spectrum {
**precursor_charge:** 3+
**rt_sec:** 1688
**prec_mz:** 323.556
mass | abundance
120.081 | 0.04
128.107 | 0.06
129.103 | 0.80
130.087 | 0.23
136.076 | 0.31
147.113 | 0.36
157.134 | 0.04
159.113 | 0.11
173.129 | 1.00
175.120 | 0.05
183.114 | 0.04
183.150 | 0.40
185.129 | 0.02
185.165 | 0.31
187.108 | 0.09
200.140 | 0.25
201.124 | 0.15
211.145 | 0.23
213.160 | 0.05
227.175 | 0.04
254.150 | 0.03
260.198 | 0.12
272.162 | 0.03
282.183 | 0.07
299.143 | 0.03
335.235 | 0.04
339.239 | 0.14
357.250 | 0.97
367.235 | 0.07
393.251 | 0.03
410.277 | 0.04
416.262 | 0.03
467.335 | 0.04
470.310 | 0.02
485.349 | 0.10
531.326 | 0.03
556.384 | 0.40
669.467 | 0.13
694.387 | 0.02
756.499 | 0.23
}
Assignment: IVSIAKPIK, 99%
Observed mass: 967.646 Da
Matched peaks:
- 173.129: SI-CO internal
- 357.250: y3
- 129.103: y1-H2O
- 556.384: y5
- 183.150: PI-CO internal
- 147.113: y1
- 185.165: a2
- 200.140: AK internal
- 756.499: y7
- 130.087: y1-NH3
- 211.145: PI internal
- 201.124: SI internal
- 339.239: y3-H2O
- 669.467: y6
- 260.198: y2
- 159.113: VS-CO internal
- 485.349: y4
- 187.108: VS internal
- 282.183: b3-H2O
- 213.160: b2
- 183.114: SI-H2O internal
- 335.235: y6 2+
- 410.277: IAKP internal
- 157.134: IA-CO internal
- 467.335: y4-H2O
- 272.162: SIA internal
- 254.150: SIA-H2O internal
- 185.129: IA internal

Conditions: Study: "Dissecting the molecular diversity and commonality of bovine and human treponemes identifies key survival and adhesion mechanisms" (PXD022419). Conditions of this sample: material: cell pellet. The digestion used trypsin. Instrument | Q Exactive.